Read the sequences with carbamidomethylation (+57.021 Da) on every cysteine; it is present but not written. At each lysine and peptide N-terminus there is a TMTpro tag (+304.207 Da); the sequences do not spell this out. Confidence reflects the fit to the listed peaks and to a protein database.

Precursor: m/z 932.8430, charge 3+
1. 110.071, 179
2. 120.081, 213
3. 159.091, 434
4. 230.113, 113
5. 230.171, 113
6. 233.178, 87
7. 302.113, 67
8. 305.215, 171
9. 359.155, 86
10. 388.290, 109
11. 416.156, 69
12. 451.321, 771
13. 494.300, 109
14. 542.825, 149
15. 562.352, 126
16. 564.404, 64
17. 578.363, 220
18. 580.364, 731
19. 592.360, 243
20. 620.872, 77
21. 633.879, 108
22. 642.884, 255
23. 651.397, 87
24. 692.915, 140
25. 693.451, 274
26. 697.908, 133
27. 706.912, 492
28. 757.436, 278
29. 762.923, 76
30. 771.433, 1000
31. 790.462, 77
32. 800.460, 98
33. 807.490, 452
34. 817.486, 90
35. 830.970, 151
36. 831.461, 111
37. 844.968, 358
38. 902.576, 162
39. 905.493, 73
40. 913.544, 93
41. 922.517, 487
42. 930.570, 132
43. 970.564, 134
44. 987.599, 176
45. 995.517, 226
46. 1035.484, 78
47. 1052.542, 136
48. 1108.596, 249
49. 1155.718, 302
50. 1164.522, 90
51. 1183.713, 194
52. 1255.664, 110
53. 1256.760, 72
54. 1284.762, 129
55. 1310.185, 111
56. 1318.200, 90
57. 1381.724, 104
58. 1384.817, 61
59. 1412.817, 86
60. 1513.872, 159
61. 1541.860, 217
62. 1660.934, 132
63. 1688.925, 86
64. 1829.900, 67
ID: VREQLGPVTQEFWDNLEK
Match confidence: confident, 99%
Modified residues: only the fixed ones | Molecular formula: C114[13C]14H200N28[15N]4O37 | Precursor error: -1.1 ppm | Bonds covered: 14 of 17 | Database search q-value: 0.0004 | Measured neutral mass: 2795.507 Da
Peak annotations: 120.081 = imm(F) | 159.091 = imm(W) | 230.113 = int(TQ) | 302.113 = int(WD) | 305.215 = whole tag | 359.155 = int(TQE) | 416.156 = int(WDN) | 451.321 = y1 | 494.300 = b6++ | 542.825 = b7++ | 562.352 = y2-H2O | 580.364 = y2 | 592.360 = b8++ | 633.879 = b9-H2O++ | 642.884 = b9++ | 693.451 = y3 | 697.908 = b10-H2O++ | 706.912 = b10++ | 762.923 = b11-NH3++ | 771.433 = b11++ | 790.462 = y4-NH3 | 800.460 = b4-NH3 | 807.490 = y4 | 817.486 = b4 | 844.968 = b12++ | 902.576 = a5 | 905.493 = y5-NH3 | 913.544 = b5-NH3 | 922.517 = y5 | 930.570 = b5 | 970.564 = b6-NH3 | 987.599 = b6 | 995.517 = b14++ | 1052.542 = b15++ | 1108.596 = y6 | 1155.718 = a8 | 1183.713 = b8 | 1255.664 = y7 | 1256.760 = a9 | 1284.762 = b9 | 1384.817 = a10 | 1412.817 = b10 | 1513.872 = a11 | 1541.860 = b11 | 1660.934 = a12 | 1688.925 = b12

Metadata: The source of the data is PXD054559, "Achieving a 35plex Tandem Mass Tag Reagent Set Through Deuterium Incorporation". Sample from Homo sapiens. Experimental condition: material: cells. Digest: trypsin. Ions fragmented via HCD.